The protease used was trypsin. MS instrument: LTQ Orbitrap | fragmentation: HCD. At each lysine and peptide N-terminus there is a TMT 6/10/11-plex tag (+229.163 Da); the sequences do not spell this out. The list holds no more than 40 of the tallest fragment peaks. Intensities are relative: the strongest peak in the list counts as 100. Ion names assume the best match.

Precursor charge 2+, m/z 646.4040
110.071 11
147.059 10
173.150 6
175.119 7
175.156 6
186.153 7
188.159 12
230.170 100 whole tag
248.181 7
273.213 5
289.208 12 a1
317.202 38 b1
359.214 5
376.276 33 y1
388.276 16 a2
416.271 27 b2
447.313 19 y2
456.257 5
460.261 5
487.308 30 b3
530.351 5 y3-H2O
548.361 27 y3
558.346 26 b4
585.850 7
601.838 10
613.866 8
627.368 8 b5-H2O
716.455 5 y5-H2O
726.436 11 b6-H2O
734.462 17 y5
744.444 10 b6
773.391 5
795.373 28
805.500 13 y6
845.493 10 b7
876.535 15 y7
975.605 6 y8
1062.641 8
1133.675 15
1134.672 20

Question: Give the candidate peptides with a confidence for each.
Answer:
* SVAASVTAK (99%)

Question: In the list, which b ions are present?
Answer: b1, b2, b3, b4, b6 and b7.

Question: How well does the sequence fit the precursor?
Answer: The mass error is +1.7 ppm, as the calculated m/z is 646.4029.

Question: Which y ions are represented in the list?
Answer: y1, y2, y3, y5, y6, y7 and y8.